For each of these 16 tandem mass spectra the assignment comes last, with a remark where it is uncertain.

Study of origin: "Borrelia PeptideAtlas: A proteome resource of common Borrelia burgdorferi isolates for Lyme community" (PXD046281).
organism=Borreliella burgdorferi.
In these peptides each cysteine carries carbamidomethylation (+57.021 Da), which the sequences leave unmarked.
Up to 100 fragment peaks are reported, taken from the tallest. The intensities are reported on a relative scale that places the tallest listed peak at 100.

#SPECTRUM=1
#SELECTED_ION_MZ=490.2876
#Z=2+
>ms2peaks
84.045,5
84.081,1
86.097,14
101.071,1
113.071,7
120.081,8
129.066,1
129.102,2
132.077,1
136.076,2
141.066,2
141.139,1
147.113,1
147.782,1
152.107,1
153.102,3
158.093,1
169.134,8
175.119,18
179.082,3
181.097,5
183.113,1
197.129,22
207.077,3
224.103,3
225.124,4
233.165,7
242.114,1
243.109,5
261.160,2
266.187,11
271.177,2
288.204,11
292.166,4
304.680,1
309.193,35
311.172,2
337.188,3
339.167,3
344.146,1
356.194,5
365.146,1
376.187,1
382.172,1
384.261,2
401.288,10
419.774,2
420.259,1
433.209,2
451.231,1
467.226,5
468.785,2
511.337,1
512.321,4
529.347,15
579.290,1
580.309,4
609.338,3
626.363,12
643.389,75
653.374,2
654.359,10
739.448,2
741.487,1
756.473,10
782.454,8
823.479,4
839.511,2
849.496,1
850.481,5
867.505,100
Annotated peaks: none
Best candidate: unknown

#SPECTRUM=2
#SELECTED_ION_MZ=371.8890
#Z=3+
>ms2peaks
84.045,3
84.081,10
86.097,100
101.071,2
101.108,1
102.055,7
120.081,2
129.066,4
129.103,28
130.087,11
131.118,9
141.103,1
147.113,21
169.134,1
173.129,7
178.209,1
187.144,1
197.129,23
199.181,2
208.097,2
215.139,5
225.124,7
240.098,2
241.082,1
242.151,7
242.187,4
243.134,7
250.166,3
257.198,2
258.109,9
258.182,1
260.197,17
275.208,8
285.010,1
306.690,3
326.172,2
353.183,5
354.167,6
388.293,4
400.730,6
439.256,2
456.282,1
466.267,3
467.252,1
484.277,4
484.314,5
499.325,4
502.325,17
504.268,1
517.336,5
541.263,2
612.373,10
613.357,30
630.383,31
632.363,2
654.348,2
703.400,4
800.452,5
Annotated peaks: 84.045 imm(E-H2O), 84.081 imm(K-NH3), 86.097 imm(L/I), 101.108 imm(K), 102.055 imm(E), 129.103 y1-H2O, 130.087 y1-NH3, 147.113 y1, 187.144 y3(2+), 215.139 internal LE-CO, 225.124 internal LE-H2O, 242.187 y2-H2O, 243.134 internal LE, 260.197 y2, 484.314 y4-H2O, 502.325 y4, 613.357 y5-H2O
Best candidate: [+42.0106]-IVNLEEIIK selected as M+1
Confidence in the match: likely
Competing matches: [+42.0106]-IVN[+0.9840]LEEIIK, unlikely

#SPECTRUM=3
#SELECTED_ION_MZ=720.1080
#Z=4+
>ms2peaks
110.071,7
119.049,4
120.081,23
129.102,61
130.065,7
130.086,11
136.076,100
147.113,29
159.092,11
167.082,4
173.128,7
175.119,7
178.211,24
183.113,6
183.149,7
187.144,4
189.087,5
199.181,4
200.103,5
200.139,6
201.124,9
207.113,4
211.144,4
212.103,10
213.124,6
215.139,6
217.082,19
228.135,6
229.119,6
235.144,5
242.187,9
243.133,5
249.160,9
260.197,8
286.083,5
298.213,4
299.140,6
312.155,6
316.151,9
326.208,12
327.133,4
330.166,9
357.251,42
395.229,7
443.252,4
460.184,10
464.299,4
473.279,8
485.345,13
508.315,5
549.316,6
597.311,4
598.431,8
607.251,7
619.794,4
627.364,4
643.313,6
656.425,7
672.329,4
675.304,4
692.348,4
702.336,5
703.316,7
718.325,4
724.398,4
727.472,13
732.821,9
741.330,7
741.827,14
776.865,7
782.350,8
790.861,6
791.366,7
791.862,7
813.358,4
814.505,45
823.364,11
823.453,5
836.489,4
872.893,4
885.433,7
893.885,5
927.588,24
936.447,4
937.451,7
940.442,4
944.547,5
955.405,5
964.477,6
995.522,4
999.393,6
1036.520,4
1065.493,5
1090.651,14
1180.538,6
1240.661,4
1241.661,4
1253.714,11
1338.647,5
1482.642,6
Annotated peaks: 129.102 y1-H2O, 130.086 y1-NH3, 136.076 imm(Y), 147.113 y1, 159.092 imm(W), 242.187 y2-H2O, 260.197 y2, 312.155 internal LSE-H2O, 316.151 internal VSE, 330.166 internal LSE, 357.251 y3, 443.252 internal LSEL, 464.299 y8(2+), 485.345 y4, 598.431 y5, 627.364 y10(2+), 727.472 y6, 814.505 y7, 927.588 y8, 1090.651 y9, 1253.714 y10
Best candidate: [+42.0106]-DKW[+15.9949]TGWS[+79.9663]PNVSEVYYLSELKPIK
Confidence in the match: unlikely
Competing matches: [+42.0106]-DKWT[+79.9663]GW[+15.9949]SPNVSEVYYLSELKPIK, unlikely; [+42.0106]-DKW[+15.9949]T[+79.9663]GWSPNVSEVYYLSELKPIK, unlikely; [+42.0106]-DKW[+15.9949]TGWSPNVS[+79.9663]EVYYLSELKPIK, unlikely

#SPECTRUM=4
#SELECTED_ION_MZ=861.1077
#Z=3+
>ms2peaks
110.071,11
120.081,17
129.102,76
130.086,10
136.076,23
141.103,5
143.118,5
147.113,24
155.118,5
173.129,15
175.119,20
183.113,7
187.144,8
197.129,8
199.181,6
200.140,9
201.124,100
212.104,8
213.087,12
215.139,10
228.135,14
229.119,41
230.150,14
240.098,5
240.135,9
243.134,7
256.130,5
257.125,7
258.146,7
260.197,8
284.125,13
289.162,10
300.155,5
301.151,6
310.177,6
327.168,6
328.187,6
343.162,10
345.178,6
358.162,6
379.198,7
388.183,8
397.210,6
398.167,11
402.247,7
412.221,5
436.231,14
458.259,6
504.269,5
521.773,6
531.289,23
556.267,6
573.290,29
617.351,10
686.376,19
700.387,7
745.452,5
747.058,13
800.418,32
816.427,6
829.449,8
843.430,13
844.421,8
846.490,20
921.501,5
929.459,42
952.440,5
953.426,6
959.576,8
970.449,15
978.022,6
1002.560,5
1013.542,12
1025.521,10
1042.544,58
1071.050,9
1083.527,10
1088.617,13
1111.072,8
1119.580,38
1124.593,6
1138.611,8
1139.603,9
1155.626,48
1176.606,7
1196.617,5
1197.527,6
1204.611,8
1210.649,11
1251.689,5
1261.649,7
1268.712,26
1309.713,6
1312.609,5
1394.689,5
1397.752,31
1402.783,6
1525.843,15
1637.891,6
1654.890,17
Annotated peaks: 110.071 imm(H), 120.081 imm(F), 175.119 y1, 200.140 internal LN-CO, 201.124 a2, 212.104 internal NP, 213.087 internal PN[+0.9840], 215.139 internal EI-CO, 228.135 internal LN, 229.119 b2, 230.150 internal EK-CO, 240.135 internal EK-H2O, 243.134 internal EI, 258.146 internal EK, 284.125 internal PN[+0.9840]A, 289.162 y2, 301.151 internal NSV, 343.162 b3, 398.167 internal NPN[+0.9840]A, 436.231 y3, 521.773 y8(2+), 556.267 y4-NH3, 573.290 y4, 686.376 y5, 800.418 y6, 929.459 y7, 978.022 y16(2+), 1013.542 y17(2+), 1025.521 y8-NH3, 1042.544 y8, 1071.050 y18(2+), 1111.072 y19-NH3(2+), 1119.580 y19(2+), 1138.611 y9-NH3, 1139.603 y9-NH3 M+1, 1155.626 y9, 1176.606 y20(2+), 1251.689 y10-NH3, 1268.712 y10, 1312.609 b12, 1397.752 y11, 1525.843 y12, 1654.890 y13
Best candidate: DLNPN[+0.9840]ANSVEKEIILENLHFNR selected as M+1
Confidence in the match: confident
Molecular formula: C112H178N32O38; Bonds covered: 18 of 21; Stretches of unproven order: D1-L2, N7-V9

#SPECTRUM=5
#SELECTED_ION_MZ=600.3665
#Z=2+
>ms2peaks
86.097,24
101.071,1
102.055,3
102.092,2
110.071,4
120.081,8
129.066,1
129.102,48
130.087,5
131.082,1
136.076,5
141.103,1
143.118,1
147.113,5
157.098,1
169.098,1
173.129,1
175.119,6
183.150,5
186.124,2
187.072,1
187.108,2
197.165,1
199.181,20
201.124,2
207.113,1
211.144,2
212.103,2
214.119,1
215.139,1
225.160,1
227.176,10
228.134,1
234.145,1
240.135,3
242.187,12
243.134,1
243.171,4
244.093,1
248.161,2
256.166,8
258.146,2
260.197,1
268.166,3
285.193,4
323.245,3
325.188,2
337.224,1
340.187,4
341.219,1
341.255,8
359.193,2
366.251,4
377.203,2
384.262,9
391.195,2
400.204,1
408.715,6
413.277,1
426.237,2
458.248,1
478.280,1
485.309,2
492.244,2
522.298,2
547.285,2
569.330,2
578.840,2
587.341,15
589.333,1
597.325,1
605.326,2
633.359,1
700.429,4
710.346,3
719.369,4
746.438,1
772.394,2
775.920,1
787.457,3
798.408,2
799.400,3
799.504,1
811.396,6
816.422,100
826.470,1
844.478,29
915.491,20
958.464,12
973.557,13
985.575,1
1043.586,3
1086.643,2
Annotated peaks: none
Best candidate: no reliable match

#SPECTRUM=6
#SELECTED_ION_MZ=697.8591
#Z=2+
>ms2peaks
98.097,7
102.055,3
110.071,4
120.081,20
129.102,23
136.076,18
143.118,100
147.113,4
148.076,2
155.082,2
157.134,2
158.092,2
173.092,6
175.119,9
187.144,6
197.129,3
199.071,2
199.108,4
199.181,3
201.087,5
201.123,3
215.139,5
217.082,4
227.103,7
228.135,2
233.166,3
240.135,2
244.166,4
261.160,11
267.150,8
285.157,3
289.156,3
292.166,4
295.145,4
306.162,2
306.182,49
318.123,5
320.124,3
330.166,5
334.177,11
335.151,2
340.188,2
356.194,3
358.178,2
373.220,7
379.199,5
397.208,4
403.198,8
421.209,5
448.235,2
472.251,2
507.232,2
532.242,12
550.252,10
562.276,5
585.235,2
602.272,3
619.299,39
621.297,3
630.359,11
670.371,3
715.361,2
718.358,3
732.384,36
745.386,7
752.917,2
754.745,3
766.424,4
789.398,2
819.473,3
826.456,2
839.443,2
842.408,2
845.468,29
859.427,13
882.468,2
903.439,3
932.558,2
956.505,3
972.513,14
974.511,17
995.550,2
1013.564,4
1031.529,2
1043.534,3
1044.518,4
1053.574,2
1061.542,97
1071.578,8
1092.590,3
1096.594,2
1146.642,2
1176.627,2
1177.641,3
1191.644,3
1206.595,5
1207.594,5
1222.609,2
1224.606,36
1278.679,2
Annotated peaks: 102.055 imm(E), 129.102 y1-H2O, 136.076 imm(Y), 147.113 y1, 306.182 a2, 330.166 internal TDL, 334.177 b2, 358.178 y6-NH3(2+), 532.242 b4-H2O, 550.252 b4, 602.272 y5-NH3, 619.299 y5, 715.361 y6-NH3, 732.384 y6, 845.468 y7, 1043.534 y9-H2O, 1044.518 y9-NH3, 1061.542 y9
Best candidate: [+42.0106]-YKTDLIN[+0.9840]EN[+0.9840]IK
Confidence in the match: probable
Competing matches: YK[+42.0106]TDLIN[+0.9840]EN[+0.9840]IK, unlikely
Molecular formula: C62H99N13O23; Bonds covered: 5 of 10; Stretches of unproven order: Y1-K2, T3-D4, N7-I10

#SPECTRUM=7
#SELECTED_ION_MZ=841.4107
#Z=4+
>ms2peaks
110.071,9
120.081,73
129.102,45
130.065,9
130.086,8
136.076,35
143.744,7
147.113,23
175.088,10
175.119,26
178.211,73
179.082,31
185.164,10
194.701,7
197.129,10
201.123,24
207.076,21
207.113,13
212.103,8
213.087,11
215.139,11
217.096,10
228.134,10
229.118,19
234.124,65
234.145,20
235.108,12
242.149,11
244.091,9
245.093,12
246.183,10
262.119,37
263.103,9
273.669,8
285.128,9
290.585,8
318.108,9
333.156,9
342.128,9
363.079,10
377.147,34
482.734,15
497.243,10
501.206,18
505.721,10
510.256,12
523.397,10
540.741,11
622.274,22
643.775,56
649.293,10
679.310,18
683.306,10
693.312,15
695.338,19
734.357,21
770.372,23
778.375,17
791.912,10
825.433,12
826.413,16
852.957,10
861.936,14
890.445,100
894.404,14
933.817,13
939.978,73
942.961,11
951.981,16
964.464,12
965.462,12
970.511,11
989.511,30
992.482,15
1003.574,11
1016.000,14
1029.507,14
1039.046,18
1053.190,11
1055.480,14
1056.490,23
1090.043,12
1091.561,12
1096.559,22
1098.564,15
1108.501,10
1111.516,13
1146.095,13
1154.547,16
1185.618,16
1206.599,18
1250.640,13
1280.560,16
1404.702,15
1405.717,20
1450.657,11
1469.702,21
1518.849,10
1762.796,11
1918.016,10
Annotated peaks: 110.071 imm(H), 120.081 imm(F), 136.076 imm(Y), 175.119 y1, 228.134 internal VGA, 242.149 internal GAI, 244.091 internal AN[+0.9840]G, 377.147 internal FDN, 482.734 y7(2+), 501.206 b9(2+), 643.775 b12(2+), 649.293 y10(2+), 693.312 b13(2+), 734.357 y12(2+), 826.413 y14(2+), 861.936 y15(2+), 890.445 y16(2+), 933.817 y26(3+), 939.978 y17(2+), 964.464 y7, 965.462 y7 M+1, 989.511 y18(2+), 1029.507 y29(3+), 1039.046 y19(2+), 1053.190 y30(3+), 1096.559 y20(2+), 1146.095 y21(2+), 1280.560 y10-NH3, 1450.657 y12-NH3
Best candidate: [+42.0106]-YAN[+0.9840]GN[+0.9840]KGDHAVDVVVGAIAGIAFDNENRFER
Confidence in the match: likely
Competing matches: [+42.0106]-YAN[+0.9840]GNKGDHAVDVVVGAIAGIAFDNENRFER selected as M+1, unlikely

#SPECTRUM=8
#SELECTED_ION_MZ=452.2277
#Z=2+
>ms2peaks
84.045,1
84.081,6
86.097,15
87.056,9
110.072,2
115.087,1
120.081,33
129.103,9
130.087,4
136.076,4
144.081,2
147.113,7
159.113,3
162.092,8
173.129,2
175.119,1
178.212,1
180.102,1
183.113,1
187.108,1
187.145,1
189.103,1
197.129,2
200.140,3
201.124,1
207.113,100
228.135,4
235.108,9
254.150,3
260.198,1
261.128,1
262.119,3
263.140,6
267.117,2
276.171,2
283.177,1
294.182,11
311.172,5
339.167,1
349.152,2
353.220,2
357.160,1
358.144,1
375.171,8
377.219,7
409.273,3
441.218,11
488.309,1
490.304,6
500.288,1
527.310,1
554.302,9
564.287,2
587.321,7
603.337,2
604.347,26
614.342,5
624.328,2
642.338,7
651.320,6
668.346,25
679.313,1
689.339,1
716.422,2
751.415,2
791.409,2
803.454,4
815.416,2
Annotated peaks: 84.081 imm(K-NH3), 86.097 imm(L/I), 87.056 imm(N), 120.081 imm(F), 129.103 y1-H2O, 130.087 y1-NH3, 147.113 y1, 200.140 internal NL-CO, 207.113 a2, 228.135 internal NL, 235.108 b2, 261.128 internal LM[+15.9949], 262.119 internal FN, 276.171 y2-H2O, 294.182 y2, 349.152 b3, 375.171 internal NLM[+15.9949], 377.219 y3-CH4SO, 441.218 y3, 490.304 y4-CH4SO, 554.302 y4, 604.347 y5-CH4SO, 651.320 y5-NH3, 668.346 y5, 751.415 y6-CH4SO, 815.416 y6
Best candidate: SFNLM[+15.9949]FK selected as M+1
Confidence in the match: confident
Molecular formula: C42H63N9O11S; Bonds covered: 6 of 6; Stretches of unproven order: none

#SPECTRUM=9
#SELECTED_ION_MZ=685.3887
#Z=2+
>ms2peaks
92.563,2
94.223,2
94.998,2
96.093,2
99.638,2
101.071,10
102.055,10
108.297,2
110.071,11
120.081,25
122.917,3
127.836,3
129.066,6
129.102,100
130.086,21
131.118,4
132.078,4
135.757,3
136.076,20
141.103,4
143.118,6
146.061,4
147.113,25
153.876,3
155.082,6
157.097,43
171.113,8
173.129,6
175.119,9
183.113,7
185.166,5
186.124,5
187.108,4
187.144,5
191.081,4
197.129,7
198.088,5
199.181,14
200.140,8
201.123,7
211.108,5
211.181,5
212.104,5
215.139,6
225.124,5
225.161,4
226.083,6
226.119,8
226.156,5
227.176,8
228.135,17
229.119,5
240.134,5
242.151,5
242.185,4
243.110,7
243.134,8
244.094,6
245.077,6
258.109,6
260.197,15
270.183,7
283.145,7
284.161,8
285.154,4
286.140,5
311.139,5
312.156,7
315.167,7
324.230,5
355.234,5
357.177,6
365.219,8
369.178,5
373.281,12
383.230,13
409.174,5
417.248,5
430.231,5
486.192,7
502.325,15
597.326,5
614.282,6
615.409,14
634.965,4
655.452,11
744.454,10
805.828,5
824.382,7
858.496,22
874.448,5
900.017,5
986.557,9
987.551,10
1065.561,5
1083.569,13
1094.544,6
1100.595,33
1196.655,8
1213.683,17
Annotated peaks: 101.071 imm(Q), 102.055 imm(E), 129.102 y1-H2O, 130.086 y1-NH3, 147.113 y1, 242.185 y2-H2O, 260.197 y2, 355.234 a3, 357.177 internal NEI, 365.219 b3-H2O, 373.281 y3, 383.230 b3, 486.192 internal NQNE, 502.325 y4, 615.409 y5, 744.454 y6, 858.496 y7, 986.557 y8, 987.551 y8 M+1, 1083.569 y9-NH3, 1100.595 y9, 1196.655 y10-NH3, 1213.683 y10
Best candidate: [+42.0106]-ILNQNEIELIK selected as M+1
Confidence in the match: confident
Molecular formula: C61H105N15O20; Bonds covered: 10 of 10; Stretches of unproven order: none

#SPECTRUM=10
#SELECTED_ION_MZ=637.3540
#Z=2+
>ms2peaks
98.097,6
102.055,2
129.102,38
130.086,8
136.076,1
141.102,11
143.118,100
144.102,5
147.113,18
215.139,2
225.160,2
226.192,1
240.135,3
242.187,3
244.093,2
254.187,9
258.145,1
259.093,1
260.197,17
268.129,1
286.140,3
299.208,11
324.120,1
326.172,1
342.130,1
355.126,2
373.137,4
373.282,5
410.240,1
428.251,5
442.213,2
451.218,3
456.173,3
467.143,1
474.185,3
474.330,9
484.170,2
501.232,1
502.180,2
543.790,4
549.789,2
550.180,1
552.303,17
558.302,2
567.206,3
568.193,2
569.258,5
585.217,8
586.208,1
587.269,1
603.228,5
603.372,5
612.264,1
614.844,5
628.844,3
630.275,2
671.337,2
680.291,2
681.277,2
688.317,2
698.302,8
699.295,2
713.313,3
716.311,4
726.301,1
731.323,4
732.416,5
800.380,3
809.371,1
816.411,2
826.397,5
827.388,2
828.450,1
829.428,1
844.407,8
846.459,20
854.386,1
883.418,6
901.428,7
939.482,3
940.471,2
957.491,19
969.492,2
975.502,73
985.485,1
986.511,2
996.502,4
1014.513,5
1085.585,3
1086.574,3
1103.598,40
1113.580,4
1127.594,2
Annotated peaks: 129.102 y1-H2O, 130.086 y1-NH3, 143.118 a1, 147.113 y1, 240.135 b2-H2O, 242.187 y2-H2O, 258.145 b2, 260.197 y2, 410.240 b4-H2O, 428.251 b4, 442.213 b8-NH3(2+), 543.790 y10-NH3(2+), 552.303 y10(2+), 628.844 prec-NH3(2+), 829.428 y7-NH3, 846.459 y7, 986.511 a9, 996.502 b9-H2O, 1014.513 b9, 1085.585 y10-H2O, 1086.574 y10-NH3, 1103.598 y10, 1127.594 b10
Best candidate: [+42.0106]-KSIGMNNLNIK
Confidence in the match: possible
Competing matches: [+42.0106]-KSIGMNNNLIK, unlikely

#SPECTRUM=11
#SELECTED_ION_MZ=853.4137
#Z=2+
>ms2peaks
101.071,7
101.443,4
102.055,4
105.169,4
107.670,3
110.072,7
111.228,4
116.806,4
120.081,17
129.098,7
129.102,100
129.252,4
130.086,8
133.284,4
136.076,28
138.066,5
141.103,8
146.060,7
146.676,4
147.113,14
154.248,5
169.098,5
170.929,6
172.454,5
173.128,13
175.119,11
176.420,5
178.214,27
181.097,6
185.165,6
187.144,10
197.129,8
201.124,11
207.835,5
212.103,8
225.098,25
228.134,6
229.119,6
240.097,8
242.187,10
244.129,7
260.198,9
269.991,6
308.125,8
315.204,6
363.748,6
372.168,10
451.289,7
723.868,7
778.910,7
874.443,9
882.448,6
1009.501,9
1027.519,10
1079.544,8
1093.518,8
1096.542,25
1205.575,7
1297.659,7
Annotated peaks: none
Best candidate: no peptide assigned

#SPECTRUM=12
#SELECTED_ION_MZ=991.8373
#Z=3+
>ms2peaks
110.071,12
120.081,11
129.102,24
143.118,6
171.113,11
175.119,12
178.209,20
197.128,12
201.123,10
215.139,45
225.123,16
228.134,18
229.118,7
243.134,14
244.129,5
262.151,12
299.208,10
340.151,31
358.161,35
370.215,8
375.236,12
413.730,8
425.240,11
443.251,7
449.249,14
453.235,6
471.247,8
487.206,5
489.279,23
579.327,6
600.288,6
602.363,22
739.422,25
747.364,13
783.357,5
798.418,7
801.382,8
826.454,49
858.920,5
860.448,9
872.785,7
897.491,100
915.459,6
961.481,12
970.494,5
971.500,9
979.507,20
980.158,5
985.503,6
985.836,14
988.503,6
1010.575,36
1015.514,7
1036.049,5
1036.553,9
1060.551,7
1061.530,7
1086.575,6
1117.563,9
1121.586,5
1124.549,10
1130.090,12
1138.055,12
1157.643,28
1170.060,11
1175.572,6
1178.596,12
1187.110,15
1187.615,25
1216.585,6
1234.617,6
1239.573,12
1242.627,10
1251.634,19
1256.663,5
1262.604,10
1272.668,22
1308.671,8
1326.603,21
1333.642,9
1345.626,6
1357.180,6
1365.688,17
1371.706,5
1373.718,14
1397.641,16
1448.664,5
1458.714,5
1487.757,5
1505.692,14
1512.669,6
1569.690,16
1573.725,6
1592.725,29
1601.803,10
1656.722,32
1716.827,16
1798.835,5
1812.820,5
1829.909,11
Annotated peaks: 110.071 imm(H), 120.081 imm(F), 175.119 y1, 201.123 internal LS, 215.139 a2, 225.123 b2-H2O, 228.134 internal IN, 229.118 internal ID, 243.134 b2, 262.151 y2, 340.151 b3-H2O, 358.161 b3, 370.215 y6(2+), 375.236 y3, 413.730 y7(2+), 443.251 a4, 449.249 y8(2+), 453.235 b4-H2O, 471.247 b4, 489.279 y4, 579.327 y10(2+), 600.288 b5, 602.363 y5, 739.422 y6, 783.357 b7-H2O, 826.454 y7, 858.920 y15(2+), 897.491 y8, 915.459 y16(2+), 979.507 y17(2+), 985.503 prec-H2O(3+), 985.836 prec-NH3(3+), 1010.575 y9, 1036.049 y18(2+), 1036.553 y18(2+) M+1, 1086.575 y19(2+), 1121.586 y20-NH3(2+), 1130.090 y20(2+), 1157.643 y10, 1178.596 y21-NH3(2+), 1187.110 y21(2+), 1187.615 y21(2+) M+1, 1242.627 b22(2+), 1251.634 y22(2+), 1256.663 b11, 1272.668 y11, 1357.180 y24-NH3(2+), 1365.688 y24(2+), 1371.706 b12, 1373.718 y12, 1487.757 y13, 1601.803 y14, 1716.827 y15, 1798.835 b16-NH3, 1829.909 y16
Best candidate: EIDIENSTIKIDNNTDFIASHINLSR selected as M+1
Confidence in the match: probable
Molecular formula: C127H206N36O46; Bonds covered: 24 of 25; Stretches of unproven order: E1-I2

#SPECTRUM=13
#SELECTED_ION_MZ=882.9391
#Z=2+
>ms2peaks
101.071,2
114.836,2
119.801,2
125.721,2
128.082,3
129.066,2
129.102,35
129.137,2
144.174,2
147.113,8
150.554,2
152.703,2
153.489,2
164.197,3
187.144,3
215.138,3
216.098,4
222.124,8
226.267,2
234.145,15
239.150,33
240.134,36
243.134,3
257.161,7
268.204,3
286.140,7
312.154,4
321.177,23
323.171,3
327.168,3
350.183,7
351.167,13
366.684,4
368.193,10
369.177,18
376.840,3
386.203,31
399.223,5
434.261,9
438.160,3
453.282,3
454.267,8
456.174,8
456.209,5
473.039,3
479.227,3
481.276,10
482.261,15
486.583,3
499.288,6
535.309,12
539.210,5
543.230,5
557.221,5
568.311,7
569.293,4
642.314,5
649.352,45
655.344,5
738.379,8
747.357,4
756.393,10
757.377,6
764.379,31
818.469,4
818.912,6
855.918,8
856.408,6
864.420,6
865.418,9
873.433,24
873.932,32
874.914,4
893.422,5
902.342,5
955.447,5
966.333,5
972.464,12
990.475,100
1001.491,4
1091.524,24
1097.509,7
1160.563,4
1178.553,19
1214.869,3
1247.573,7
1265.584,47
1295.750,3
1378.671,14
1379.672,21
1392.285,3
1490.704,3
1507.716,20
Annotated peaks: 101.071 a1, 129.102 y1-H2O, 147.113 y1, 187.144 internal TL-CO, 215.138 internal TL, 216.098 internal NT, 234.145 y2, 239.150 b2-H2O, 240.134 b2-NH3, 243.134 internal EI, 257.161 b2, 286.140 internal STP, 321.177 y3, 368.193 b3-H2O, 369.177 b3-NH3, 386.203 b3, 434.261 y4, 456.174 internal PEN[+0.9840]N, 481.276 b4-H2O, 482.261 b4-NH3, 499.288 b4, 535.309 y5, 557.221 internal PEN[+0.9840]NT, 568.311 b5-H2O, 569.293 b5-NH3, 649.352 y6, 655.344 b6-H2O, 747.357 y7-NH3, 756.393 b7-H2O, 757.377 b7-NH3, 764.379 y7, 873.433 prec-H2O(2+), 873.932 prec-NH3(2+), 893.422 y8, 972.464 y9-H2O, 990.475 y9, 1091.524 y10, 1097.509 b10-H2O, 1178.553 y11, 1247.573 y12-H2O, 1265.584 y12, 1378.671 y13, 1379.672 y13 M+1, 1507.716 y14
Best candidate: QKEISSTPEN[+0.9840]NTLSSK selected as M+1
Confidence in the match: probable
Competing matches: QKEISSTPENN[+0.9840]TLSSK selected as M+1, unlikely
Molecular formula: C72H122N20O31; Bonds covered: 14 of 15; Stretches of unproven order: Q1-K2

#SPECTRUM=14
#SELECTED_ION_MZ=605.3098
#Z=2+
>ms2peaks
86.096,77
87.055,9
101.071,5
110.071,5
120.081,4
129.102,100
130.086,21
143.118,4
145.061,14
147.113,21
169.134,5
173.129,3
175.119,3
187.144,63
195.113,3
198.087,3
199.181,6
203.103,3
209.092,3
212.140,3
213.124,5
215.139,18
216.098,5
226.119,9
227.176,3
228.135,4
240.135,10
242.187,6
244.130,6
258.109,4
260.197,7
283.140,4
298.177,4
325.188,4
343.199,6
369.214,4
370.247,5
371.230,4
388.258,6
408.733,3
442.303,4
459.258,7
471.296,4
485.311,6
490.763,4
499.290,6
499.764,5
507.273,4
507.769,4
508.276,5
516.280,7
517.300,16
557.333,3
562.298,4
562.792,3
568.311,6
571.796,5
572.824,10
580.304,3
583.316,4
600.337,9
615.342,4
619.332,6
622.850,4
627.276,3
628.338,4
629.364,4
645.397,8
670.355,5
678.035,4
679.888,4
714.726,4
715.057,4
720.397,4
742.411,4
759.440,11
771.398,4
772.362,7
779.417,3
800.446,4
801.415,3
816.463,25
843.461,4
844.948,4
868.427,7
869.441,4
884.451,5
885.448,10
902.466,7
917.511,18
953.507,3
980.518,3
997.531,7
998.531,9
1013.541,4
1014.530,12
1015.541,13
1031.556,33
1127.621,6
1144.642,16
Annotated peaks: none
Best candidate: unknown

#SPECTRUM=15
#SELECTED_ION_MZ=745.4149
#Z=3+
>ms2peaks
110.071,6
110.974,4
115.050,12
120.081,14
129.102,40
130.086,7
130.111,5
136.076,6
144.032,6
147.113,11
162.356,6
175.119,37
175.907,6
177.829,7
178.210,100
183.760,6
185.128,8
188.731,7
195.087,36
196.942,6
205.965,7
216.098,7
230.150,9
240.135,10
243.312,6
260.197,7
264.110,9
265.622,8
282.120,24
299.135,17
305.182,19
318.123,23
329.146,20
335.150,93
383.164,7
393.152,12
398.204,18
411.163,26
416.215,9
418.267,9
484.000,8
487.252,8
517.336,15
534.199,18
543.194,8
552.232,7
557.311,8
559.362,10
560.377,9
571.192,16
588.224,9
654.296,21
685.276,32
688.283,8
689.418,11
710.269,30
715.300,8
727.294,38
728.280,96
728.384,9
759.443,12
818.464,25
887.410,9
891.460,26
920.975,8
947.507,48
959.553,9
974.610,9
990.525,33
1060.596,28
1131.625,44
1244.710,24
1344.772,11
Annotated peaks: 120.081 imm(F), 129.102 y1-H2O, 130.086 y1-NH3, 147.113 y1, 260.197 y2, 557.311 y10-H2O(2+), 560.377 y5, 689.418 y6, 818.464 y7, 947.507 y8, 959.553 y17(2+), 1060.596 y9, 1131.625 y10, 1244.710 y11
Best candidate: [+42.0106]-ATTVAEKFVIAIEEEATKLK selected as M+1
Confidence in the match: confident
Molecular formula: C101H169N23O33; Bonds covered: 10 of 19; Stretches of unproven order: A1-T3, V4-V9, A16-K18

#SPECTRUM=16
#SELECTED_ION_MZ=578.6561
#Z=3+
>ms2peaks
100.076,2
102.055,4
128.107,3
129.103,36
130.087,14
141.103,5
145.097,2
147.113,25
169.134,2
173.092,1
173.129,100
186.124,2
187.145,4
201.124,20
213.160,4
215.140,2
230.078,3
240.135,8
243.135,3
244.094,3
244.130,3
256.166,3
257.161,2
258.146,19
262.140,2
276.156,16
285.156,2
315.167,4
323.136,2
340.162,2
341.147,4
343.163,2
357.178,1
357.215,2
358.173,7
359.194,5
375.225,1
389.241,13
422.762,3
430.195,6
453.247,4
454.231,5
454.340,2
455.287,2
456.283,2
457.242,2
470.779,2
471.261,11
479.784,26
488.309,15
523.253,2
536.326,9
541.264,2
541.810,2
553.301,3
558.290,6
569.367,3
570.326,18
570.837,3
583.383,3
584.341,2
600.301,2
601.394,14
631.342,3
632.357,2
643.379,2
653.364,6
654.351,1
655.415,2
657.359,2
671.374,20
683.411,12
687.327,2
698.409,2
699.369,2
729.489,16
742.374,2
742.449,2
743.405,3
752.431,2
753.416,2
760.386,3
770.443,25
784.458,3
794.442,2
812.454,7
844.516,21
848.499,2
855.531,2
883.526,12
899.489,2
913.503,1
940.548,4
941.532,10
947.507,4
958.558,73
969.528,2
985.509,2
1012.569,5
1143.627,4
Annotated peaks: none
Best candidate: no peptide assigned